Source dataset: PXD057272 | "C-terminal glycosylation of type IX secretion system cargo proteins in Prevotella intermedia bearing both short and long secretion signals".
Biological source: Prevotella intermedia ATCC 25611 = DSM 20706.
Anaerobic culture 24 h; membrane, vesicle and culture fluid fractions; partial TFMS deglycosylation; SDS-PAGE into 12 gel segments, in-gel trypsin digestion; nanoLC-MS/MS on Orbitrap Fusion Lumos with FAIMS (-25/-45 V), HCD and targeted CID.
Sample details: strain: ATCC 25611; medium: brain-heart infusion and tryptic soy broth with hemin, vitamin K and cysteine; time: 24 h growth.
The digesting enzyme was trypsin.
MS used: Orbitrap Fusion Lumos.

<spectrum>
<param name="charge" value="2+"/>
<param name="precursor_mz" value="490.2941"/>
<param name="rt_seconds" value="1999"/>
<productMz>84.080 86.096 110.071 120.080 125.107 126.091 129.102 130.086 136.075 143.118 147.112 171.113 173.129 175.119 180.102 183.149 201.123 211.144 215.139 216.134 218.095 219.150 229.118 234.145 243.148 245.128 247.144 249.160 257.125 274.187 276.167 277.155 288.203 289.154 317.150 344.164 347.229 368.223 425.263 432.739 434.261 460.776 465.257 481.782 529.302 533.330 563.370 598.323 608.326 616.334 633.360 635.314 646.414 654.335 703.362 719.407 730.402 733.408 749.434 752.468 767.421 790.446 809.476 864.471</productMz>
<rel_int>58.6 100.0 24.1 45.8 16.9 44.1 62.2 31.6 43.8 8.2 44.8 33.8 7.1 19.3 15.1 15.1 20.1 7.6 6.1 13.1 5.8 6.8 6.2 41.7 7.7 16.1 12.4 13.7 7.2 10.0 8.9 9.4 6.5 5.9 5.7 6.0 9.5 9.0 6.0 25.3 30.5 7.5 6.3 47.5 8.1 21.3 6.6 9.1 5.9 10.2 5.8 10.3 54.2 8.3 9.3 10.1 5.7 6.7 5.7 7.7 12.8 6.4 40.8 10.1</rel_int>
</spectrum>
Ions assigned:
y1+: 147.112
y2+: 234.145
y3+: 347.229
y4+: 434.261
y5+: 533.330
y6+: 646.414
y7+: 809.476
b1+: 171.113
b5+: 633.360
y1-H2O+: 129.102
y1-NH3+: 130.086
y2-H2O+: 216.134
b2-NH3+: 317.150
b4-NH3+: 529.302
b5-NH3+: 616.334
a1+: 143.118
parent-NH3++: 481.782
int(SL-CO): 173.129
int(SL): 201.123
int(YL-CO): 249.160
int(YL): 277.155
immonium K-NH3: 84.080
immonium L/I: 86.096
immonium Y: 136.075
Peptide candidates:
1. (ac)-KYLVSLSK [0.90]
Modifications: acetylation on the N-terminus; Formula: C46H78N10O13; Calculated mass: 978.5750 Da; Precursor mass error: -1.4 ppm; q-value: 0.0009; Measured neutral mass: 978.574 Da; Stretches of unproven order: none